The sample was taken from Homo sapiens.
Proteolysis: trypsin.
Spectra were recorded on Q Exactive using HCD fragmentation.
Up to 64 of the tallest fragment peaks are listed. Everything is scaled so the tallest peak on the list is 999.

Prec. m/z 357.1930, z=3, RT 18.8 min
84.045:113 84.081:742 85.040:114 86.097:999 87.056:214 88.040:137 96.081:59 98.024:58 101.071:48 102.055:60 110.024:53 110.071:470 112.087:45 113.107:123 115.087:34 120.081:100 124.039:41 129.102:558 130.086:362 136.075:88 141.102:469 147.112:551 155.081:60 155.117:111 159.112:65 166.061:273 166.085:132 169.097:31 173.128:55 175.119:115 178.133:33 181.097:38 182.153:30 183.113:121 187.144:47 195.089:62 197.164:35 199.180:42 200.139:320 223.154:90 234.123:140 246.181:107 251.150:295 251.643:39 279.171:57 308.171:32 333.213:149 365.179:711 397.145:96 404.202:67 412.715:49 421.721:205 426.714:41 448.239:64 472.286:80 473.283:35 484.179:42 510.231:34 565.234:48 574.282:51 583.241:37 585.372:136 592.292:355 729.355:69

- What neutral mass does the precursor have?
  Applying (m/z − 1.00728) × 3 yields 1068.557 Da.

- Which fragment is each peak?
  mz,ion
147.112,y_1
246.181,y_2
333.213,y_3
448.239,y_4
592.292,y_6
729.355,y_7
365.179,y_7++
421.721,y_8++
129.102,y_1-H2O
130.086,y_1-NH3
574.282,y_6-H2O
412.715,y_8-H2O++
87.056,a_1
200.139,a_2
195.089,int. HG
223.154,int. IH-CO
251.150,int. IH
308.171,int. IHG
397.145,int. HGSD
84.081,imm(K-NH3)
86.097,imm(L/I)
88.040,imm(D)
110.071,imm(H)

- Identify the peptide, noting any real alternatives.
  NIIHGSDSVK
Reliability: 99%

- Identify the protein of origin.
  Putative nucleoside diphosphate kinase (NME2P1, O60361), residues 100 to 109 (other genes whose proteins hold it: 1).

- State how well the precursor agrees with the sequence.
  From the calculated m/z, 357.1927, an error of +0.7 ppm follows.